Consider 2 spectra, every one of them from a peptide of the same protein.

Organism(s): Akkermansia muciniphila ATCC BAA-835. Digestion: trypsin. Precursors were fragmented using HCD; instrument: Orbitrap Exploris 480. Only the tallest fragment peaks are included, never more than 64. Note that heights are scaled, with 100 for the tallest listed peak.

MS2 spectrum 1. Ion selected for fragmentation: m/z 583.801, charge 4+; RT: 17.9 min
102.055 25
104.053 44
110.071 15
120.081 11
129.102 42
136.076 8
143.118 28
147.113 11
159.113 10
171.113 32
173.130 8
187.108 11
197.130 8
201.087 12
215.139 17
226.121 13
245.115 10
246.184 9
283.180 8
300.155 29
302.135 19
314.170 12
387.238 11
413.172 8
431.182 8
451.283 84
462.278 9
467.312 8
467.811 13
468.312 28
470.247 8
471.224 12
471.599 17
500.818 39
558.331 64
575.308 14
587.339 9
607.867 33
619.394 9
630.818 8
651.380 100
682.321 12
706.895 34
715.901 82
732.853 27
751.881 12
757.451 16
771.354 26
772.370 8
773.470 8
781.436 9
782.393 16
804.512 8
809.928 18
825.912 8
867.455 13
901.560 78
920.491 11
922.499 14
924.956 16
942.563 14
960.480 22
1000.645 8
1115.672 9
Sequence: VAELADDGMESVDVPGKKTSRK
Confidence in the match: 99%
Competing matches: -
Fragment assignments:
m/z 147.113: y1
m/z 619.394: y5
m/z 804.512: y7
m/z 901.560: y8
m/z 451.283: y8²⁺
m/z 500.818: y9²⁺
m/z 1115.672: y10
m/z 558.331: y10²⁺
m/z 607.867: y11²⁺
m/z 651.380: y12²⁺
m/z 715.901: y13²⁺
m/z 809.928: y15²⁺
m/z 867.455: y16²⁺
m/z 924.956: y17²⁺
m/z 960.480: y18²⁺
m/z 171.113: b2
m/z 300.155: b3
m/z 771.354: b8
m/z 129.102: y1-H2O
m/z 706.895: y13-H2O²⁺
m/z 143.118: a2
m/z 159.113: int(SV-CO)
m/z 187.108: int(SV)
m/z 197.130: int(VP)
m/z 201.087: int(AE)
m/z 302.135: int(SVD)
m/z 314.170: int(AEL)
m/z 102.055: imm(E)
m/z 104.053: imm(M)

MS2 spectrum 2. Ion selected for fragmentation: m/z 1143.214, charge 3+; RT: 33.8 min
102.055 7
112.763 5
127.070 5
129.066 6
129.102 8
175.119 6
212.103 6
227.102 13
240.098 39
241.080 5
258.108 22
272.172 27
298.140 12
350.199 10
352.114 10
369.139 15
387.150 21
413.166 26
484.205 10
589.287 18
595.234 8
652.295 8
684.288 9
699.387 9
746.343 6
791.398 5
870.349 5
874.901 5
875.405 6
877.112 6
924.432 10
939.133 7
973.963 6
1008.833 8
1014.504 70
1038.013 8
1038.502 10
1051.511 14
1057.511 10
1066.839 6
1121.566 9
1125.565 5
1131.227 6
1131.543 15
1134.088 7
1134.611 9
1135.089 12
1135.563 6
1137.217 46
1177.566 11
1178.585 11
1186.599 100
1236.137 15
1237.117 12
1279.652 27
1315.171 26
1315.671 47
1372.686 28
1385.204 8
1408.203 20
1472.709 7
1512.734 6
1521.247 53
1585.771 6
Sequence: EQEPEADASVPSIKVVQEGAADFSEDAAREPR
Confidence in the match: 99%
Competing matches: -
Fragment assignments:
m/z 175.119: y1
m/z 272.172: y2
m/z 699.387: y6
m/z 350.199: y6²⁺
m/z 1177.566: y10
m/z 589.287: y10²⁺
m/z 746.343: y14²⁺
m/z 874.901: y16²⁺
m/z 924.432: y17²⁺
m/z 973.963: y18²⁺
m/z 1038.013: y19²⁺
m/z 1186.599: y22²⁺
m/z 1236.137: y23²⁺
m/z 1279.652: y24²⁺
m/z 1315.171: y25²⁺
m/z 1372.686: y26²⁺
m/z 1408.203: y27²⁺
m/z 1472.709: y28²⁺
m/z 1521.247: y29²⁺
m/z 1014.504: y29³⁺
m/z 1585.771: y30²⁺
m/z 1057.511: y30³⁺
m/z 258.108: b2
m/z 387.150: b3
m/z 484.205: b4
m/z 684.288: b6
m/z 870.349: b8
m/z 1512.734: y29-NH3²⁺
m/z 240.098: b2-H2O
m/z 241.080: b2-NH3
m/z 369.139: b3-H2O
m/z 595.234: b5-H2O
m/z 102.055: a1
m/z 1137.217: prec-H2O³⁺
m/z 129.066: int(GA)
m/z 227.102: int(EP)
m/z 298.140: int(PEA)
m/z 413.166: int(PEAD)
m/z 875.405: y16²⁺+i
m/z 1315.671: y25²⁺+i

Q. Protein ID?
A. Transcription termination factor Rho (rho, B2UQ10).

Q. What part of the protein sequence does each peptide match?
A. VAELADDGMESVDVPGKKTSRK (63-84), EQEPEADASVPSIKVVQEGAADFSEDAAREPR (194-225).

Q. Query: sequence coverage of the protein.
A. Together they cover 54 out of 659 residues (8%).